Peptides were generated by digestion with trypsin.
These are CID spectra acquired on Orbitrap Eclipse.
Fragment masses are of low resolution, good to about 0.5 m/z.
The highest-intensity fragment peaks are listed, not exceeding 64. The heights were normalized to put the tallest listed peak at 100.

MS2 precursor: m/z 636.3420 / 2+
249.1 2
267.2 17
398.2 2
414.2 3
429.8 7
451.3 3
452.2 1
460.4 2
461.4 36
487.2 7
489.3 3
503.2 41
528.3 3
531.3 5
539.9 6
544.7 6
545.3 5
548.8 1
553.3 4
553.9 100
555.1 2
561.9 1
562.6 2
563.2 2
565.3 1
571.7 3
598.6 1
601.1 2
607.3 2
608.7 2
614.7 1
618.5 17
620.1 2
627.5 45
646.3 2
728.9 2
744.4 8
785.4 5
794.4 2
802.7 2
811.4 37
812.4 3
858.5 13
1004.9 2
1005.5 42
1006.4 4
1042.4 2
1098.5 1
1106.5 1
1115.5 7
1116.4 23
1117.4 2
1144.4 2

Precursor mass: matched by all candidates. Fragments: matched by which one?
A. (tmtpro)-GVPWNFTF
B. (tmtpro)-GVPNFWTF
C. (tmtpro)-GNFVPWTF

Pick A, (tmtpro)-GVPWNFTF. For the b and y ions, the match counts are 9 for A, 5 for B and 3 for C.

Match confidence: 99%
Assignments:
* 627.5 = p-H2O++
* 1005.5 = b6
* 811.4 = y6
* 461.4 = b2
* 267.2 = y2
* 858.5 = b5
* 744.4 = b4
* 1006.4 = b6 M+1
* 528.3 = y4
* 812.4 = y6 M+1
* 414.2 = y3
* 249.1 = y2-H2O